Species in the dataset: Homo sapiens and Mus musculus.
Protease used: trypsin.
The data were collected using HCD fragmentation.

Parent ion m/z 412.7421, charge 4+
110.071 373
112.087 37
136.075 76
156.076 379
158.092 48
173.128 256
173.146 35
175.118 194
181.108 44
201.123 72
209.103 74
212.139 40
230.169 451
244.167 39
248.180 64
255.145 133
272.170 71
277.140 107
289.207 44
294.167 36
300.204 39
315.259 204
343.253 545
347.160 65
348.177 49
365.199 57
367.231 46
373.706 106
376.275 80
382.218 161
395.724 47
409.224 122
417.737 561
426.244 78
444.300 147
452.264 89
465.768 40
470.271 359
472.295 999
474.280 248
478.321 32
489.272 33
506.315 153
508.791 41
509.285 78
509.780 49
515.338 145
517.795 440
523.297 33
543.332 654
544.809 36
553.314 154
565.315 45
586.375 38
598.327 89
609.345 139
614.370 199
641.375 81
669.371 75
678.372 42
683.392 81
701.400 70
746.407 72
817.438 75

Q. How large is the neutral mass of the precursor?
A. Computed: 1646.939 Da. Method: (m/z − 1.00728) × 4.

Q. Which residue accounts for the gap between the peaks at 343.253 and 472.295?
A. The spacing comes out at 129.042. That corresponds to glutamate (E), residue mass 129.043.

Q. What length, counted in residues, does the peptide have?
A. Its length is 13 residues.

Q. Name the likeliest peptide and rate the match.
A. (tmt)-LEAASLAHRPTPR [99%]

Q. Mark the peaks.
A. immonium H at 110.071, immonium R-NH3 at 112.087, y1-NH3 at 158.092, internal SL-CO at 173.128, y1 at 175.118, internal AH-CO at 181.108, internal SL at 201.123, internal AH at 209.103, cleaved tag at 230.169, y6(3+) at 255.145, y2 at 272.170, internal HR at 294.167, a1 at 315.259, b1 at 343.253, y6-NH3(2+) at 373.706, y6(2+) at 382.218, y7-NH3(2+) at 409.224, y7(2+) at 417.737, a2 at 444.300, y4-H2O at 452.264, y8-NH3(2+) at 465.768, y4 at 470.271, b2 at 472.295, y8(2+) at 474.280, y9-H2O(2+) at 508.791, y9-NH3(2+) at 509.285, a3 at 515.338, y9(2+) at 517.795, b3 at 543.332, y10(2+) at 553.314, a4 at 586.375, y5-NH3 at 609.345, b4 at 614.370, b5-H2O at 683.392, b5 at 701.400, y6-NH3 at 746.407, y7-NH3 at 817.438

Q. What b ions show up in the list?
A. b1, b2, b3, b4 and b5.

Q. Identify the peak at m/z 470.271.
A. The identity of the m/z 470.271 peak is y4: the last 4 residues (PTPR), charge 1+.

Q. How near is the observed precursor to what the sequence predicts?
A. The deviation from the calculated m/z of 412.7428 is -1.6 ppm.